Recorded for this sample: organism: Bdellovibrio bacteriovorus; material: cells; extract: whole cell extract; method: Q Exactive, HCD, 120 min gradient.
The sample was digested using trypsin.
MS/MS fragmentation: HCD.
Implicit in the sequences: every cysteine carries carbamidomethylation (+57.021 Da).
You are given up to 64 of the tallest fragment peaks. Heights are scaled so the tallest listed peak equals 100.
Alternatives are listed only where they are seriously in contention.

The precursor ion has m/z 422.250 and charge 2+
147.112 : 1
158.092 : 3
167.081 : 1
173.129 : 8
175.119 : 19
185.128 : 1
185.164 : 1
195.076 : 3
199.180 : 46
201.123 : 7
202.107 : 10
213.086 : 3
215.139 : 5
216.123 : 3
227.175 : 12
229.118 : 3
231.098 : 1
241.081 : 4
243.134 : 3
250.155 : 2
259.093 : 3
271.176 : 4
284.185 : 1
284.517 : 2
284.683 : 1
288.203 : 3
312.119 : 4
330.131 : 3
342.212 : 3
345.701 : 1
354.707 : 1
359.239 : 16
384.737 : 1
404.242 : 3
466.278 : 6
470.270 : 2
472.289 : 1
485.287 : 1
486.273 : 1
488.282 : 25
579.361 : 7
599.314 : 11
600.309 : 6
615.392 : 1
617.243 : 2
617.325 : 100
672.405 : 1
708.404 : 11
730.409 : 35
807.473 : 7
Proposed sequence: LLEEALR, secure, 99%
Modifications: none; Elemental formula: C37H66N10O12; Calculated mass: 842.4862 Da; Explained intensity: 74%; Cleavages seen: 6 of 6; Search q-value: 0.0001
Ion assignments:
* 158.092 = y1-17
* 175.119 = y1
* 185.128 = internal AL
* 199.180 = a2
* 215.139 = internal LE-28
* 227.175 = b2
* 243.134 = internal LE
* 271.176 = y2-17
* 288.203 = y2
* 312.119 = internal EEA-18
* 330.131 = internal EEA
* 342.212 = y3-17
* 359.239 = y3
* 470.270 = y4-18
* 488.282 = y4
* 599.314 = y5-18
* 617.325 = y5
* 730.409 = y6
Probably mixed in: EESLVEIYKR [z=3] - b2 259.093, y3 466.278, y4 579.361, y5 708.404, y6 807.473